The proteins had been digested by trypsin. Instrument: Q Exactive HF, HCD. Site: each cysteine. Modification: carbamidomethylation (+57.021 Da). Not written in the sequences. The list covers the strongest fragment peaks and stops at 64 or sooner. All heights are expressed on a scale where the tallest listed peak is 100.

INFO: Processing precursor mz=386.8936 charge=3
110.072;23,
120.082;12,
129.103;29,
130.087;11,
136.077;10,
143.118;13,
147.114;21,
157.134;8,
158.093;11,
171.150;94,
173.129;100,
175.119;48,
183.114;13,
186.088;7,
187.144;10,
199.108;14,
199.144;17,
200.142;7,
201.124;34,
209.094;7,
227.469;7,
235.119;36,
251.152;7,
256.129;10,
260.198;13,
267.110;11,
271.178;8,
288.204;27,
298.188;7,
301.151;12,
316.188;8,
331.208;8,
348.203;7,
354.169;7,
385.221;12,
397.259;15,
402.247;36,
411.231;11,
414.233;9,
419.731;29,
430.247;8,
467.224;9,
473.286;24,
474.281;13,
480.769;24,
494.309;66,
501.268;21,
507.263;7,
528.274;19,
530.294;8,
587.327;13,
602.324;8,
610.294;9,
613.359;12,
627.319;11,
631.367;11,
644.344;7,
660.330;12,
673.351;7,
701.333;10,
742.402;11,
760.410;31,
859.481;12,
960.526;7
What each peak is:
| m/z | ion |
|---|---|
| 147.114 | y1 +K |
| 260.198 | y2 +L |
| 397.259 | y3 +H |
| 494.309 | y4 +P |
| 631.367 | y5 +H |
| 316.188 | y5^2+ |
| 760.410 | y6 +E |
| 859.481 | y7 +V |
| 430.247 | y7^2+ |
| 960.526 | y8 +T |
| 480.769 | y8^2+ |
| 530.294 | y9^2+ +V |
| 199.144 | b2 +VV |
| 129.103 | y1-H2O |
| 130.087 | y1-NH3 |
| 742.402 | y6-H2O |
| 171.150 | a2 |
| 348.203 | PHL internal |
| 467.224 | TVEH internal |
| 110.072 | imm H |
Peptide: VVTVEHPHLK (99%)
Molecular formula: C53H87N15O14 | Calculated mass: 1157.6557 Da | Precursor mass error: +2.8 ppm | Matched intensity: 38% | Backbone bonds with an ion: 9 of 9 | Observed mass: 1157.659 Da | Residues the ladder does not order: none